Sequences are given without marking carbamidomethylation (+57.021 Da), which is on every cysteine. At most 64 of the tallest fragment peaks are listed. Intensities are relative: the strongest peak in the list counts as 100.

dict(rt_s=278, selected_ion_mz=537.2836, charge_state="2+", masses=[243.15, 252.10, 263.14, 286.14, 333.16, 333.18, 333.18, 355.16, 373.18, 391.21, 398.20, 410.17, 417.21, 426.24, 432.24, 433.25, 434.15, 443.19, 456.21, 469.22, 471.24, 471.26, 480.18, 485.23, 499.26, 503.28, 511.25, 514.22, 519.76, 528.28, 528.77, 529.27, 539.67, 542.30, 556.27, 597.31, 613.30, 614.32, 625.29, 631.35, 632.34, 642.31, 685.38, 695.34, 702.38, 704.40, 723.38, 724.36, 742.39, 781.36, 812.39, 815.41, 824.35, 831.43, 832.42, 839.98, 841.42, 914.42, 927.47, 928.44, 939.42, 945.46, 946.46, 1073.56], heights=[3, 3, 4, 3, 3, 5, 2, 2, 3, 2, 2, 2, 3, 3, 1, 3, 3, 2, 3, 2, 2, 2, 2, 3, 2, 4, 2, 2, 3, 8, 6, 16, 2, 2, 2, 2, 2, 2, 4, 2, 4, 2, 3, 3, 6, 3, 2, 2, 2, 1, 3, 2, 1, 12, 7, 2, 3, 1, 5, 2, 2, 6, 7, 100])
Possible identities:
1. KNEAQAVADK: confident, 99%
Monoisotopic mass: 1072.5513 Da; Error: +1.3 ppm; Intensity explained: 61%; Bonds covered: 8 of 9; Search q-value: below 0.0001; Source protein: Large ribosomal subunit protein bL9 (rplI, Q57ER5); Residues: 62-71; Species: Brucella abortus
Peak assignments: 243.15 b2+ | 333.18 y3+ | 355.16 b3-NH3+ | 398.20 b8-NH3++ | 432.24 y4+ | 443.19 NEAQ internal | 503.28 y5+ | 528.28 parent-H2O++ | 528.77 parent-NH3++ | 614.32 y6-NH3+ | 625.29 b6-NH3+ | 631.35 y6+ | 642.31 b6+ | 702.38 y7+ | 723.38 b7-H2O+ | 724.36 b7-NH3+ | 831.43 y8+ | 927.47 b9+ | 928.44 y9-NH3+ | 945.46 y9+ | 946.46 y9+ M+1 | 1073.56 parent+

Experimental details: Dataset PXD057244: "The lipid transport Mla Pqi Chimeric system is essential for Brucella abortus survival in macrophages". Sample species: Brucella abortus. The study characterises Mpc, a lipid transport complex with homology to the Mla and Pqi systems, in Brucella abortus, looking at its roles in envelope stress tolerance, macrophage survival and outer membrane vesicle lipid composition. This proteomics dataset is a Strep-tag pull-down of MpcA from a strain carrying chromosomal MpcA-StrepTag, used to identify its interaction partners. Conditions of this sample: material: cell lysate; extract: Strep-tag affinity pull-down of MpcA (MagStrep XT beads). Proteins were digested with trypsin. The mass spectrometer was timsTOF Pro.